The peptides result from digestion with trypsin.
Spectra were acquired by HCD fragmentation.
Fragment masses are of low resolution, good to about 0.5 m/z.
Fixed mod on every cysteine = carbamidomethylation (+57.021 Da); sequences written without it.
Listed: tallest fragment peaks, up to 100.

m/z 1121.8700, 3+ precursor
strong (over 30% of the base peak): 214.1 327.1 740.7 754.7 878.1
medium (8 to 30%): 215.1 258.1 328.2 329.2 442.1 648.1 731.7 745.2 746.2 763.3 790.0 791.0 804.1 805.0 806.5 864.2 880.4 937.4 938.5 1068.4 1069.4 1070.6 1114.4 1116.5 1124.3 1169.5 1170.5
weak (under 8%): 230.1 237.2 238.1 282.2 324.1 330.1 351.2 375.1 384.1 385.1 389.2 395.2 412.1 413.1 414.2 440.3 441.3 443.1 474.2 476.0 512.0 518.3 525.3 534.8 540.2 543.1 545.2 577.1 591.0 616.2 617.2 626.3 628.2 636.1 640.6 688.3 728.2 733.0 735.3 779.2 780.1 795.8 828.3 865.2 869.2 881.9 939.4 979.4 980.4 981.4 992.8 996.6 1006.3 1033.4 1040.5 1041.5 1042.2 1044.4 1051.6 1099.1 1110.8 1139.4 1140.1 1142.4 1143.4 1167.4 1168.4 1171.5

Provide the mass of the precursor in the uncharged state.
That works out to 3362.588 Da: (m/z − 1.00728) × 3.

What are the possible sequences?
1. VNLIGEHTDYNGGHVFPCALTMGTYAAVAER, probability 0.99

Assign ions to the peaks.
y3: 375.1
y4: 474.2
y8: 880.4
y9: 937.4
y10: 1068.4
y11: 1169.5
b2: 214.1
b3: 327.1
b4: 440.3
b6: 626.3
b7: 763.3
b9: 979.4
b10: 1142.4
b14++: 754.7
b15++: 804.1
y9 isotope: 938.5
y11 isotope: 1170.5

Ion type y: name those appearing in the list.
y3, y4, y8, y9, y10 and y11.